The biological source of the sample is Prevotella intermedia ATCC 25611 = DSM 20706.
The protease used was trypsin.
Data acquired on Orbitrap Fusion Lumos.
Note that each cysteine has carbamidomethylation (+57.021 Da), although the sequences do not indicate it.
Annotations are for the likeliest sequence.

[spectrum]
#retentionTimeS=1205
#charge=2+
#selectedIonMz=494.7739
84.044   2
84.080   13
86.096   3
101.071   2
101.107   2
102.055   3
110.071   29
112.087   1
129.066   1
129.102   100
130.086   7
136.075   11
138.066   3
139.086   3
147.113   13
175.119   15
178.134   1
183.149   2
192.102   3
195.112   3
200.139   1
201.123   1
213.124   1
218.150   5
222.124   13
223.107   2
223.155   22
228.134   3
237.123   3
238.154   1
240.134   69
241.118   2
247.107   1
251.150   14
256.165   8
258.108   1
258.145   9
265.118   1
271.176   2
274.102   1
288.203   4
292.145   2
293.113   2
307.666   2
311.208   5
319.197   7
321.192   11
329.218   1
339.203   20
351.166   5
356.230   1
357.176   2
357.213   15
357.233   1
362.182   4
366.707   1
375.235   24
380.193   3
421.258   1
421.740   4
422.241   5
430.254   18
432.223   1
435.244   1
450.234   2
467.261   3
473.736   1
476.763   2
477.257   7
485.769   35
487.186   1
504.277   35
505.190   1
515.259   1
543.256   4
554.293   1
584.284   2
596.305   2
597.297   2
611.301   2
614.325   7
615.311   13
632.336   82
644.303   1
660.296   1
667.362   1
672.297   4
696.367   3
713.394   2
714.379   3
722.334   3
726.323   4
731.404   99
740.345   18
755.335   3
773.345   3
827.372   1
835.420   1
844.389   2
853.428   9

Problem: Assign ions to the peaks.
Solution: y1 at 175.119, y2 at 288.203, y3 at 375.235, y4 at 504.277, y5 at 632.336, y6 at 731.404, y7++ at 430.254, b2 at 258.145, b3 at 357.213, y2-NH3 at 271.176, y5-NH3 at 615.311, y6-H2O at 713.394, y6-NH3 at 714.379, y7-NH3++ at 421.740, b2-H2O at 240.134, b2-NH3 at 241.118, b3-H2O at 339.203, b4-H2O at 467.261, b5-H2O at 596.305, a1 at 102.055, a3 at 329.218, prec-H2O++ at 485.769, int. VQ-CO at 200.139, int. SL at 201.123, int. VQ at 228.134, int. QE at 258.108, int. KVQ at 356.230, int. VQE at 357.176, imm. E-H2O at 84.044, imm. K-NH3 at 84.080, imm. L/I at 86.096, imm. Q at 101.071, imm. K at 101.107, imm. R-NH3 at 112.087

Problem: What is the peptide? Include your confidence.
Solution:
* EKVQESLR: near certain, 99%

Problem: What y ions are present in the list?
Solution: y1, y2, y3, y4, y5, y6 and y7.

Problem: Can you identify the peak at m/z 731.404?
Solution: You are looking at y6 at m/z 731.404, which corresponds to the last 6 residues (VQESLR), charge 1+.

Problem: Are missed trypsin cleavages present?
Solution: The number of missed sites is 1: after K2.

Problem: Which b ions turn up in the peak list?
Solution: b2 and b3.